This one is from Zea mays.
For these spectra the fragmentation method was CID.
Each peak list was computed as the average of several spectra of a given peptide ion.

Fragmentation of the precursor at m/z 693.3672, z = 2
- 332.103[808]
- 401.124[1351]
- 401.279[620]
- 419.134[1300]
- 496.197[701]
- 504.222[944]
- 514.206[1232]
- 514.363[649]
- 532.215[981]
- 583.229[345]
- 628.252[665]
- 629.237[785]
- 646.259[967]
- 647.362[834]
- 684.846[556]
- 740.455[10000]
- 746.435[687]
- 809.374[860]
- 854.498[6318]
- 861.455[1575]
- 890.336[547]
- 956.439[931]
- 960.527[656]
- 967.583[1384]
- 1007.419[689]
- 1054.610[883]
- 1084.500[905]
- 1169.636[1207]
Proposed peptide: SEDSLNPELLIR
Certainty: near certain, 99%
Modified residues: none | Intensity explained: 78% | Bond coverage: 7 of 11
Matched peaks:
- 332.103: b3+
- 401.124: b4-H2O+
- 401.279: y3+
- 419.134: b4+
- 504.222: a5+
- 514.206: b5-H2O+
- 514.363: y4+
- 532.215: b5+
- 628.252: b6-H2O+
- 629.237: b6-NH3+
- 646.259: b6+
- 684.846: precursor-NH3++
- 740.455: y6+
- 854.498: y7+
- 967.583: y8+
- 1054.610: y9+
- 1169.636: y10+